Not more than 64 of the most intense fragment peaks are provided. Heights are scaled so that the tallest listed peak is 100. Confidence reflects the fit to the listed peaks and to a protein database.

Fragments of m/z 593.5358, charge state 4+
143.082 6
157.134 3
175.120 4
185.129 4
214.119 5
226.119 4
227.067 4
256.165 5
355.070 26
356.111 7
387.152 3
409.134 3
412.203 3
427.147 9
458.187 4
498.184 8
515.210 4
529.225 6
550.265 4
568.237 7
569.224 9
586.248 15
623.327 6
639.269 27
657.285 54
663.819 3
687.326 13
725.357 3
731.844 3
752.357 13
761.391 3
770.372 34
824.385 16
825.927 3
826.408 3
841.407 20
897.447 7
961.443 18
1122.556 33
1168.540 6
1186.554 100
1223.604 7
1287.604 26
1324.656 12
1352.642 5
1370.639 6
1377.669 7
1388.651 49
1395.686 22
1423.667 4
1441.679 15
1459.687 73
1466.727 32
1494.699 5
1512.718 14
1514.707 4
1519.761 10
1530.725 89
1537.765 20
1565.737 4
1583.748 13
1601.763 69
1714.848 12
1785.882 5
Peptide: QDEAAAALAAATTPQHHHVM(+15.99)ER
How sure: 0.99
PTMs: oxidation on M20
Theoretical neutral mass: 2370.1135 Da
Precursor mass error: +0.3 ppm
Explained intensity: 90%
Backbone bonds with an ion: 14 of 21
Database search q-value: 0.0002
Protein match: Moesin/ezrin/radixin homolog 1 (LOC113501302, A0A7E5WBV4)
Location: 467-488
Precursor neutral mass: 2370.114 Da
Order not shown by the fragments: Q1-A5, P14-Q15, V19-E21
Fragment matches: int(AA) = 143.08; int(AL-CO) = 157.13; y1+ = 175.12; int(AL) = 185.13; int(AAA) = 214.12; int(PQ) = 226.12; b2-NH3+ = 227.07; int(AAL) = 256.17; b3-NH3+ = 356.11; int(DEAA) = 387.15; b4-NH3+ = 427.15; b5-NH3+ = 498.18; b5+ = 515.21; y4+ = 550.27; b6-H2O+ = 568.24; b6-NH3+ = 569.22; b6+ = 586.25; y5-CH4SO+ = 623.33; b7-H2O+ = 639.27; b7+ = 657.29; y5+ = 687.33; b8-H2O+ = 752.36; b8+ = 770.37; y6+ = 824.39; b9+ = 841.41; y7-CH4SO+ = 897.45; y7+ = 961.44; y9-CH4SO+ = 1122.56; b13-NH3+ = 1168.54; y9+ = 1186.55; y10-CH4SO+ = 1223.60; y10+ = 1287.60; y11-CH4SO+ = 1324.66; y11-H2O+ = 1370.64; y11+ = 1388.65; y12-CH4SO+ = 1395.69; y12-H2O+ = 1441.68; y12+ = 1459.69; y13-CH4SO+ = 1466.73; y13-H2O+ = 1512.72; y13+ = 1530.73; y14-CH4SO+ = 1537.77; y14-H2O+ = 1583.75; y14+ = 1601.76; y15+ = 1714.85; y16+ = 1785.88

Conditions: Species listed for the study: Spodoptera frugiperda and Trichoplusia ni. Recorded for this sample: strain: High Five; material: cells; extract: tryptic peptides, high pH reversed-phase prefractionated; method: MaxQuant Andromeda peak list, HCD FTMS. Cleavage enzyme: trypsin. Fragments with a clear isotope pattern were recalculated as singly charged ions.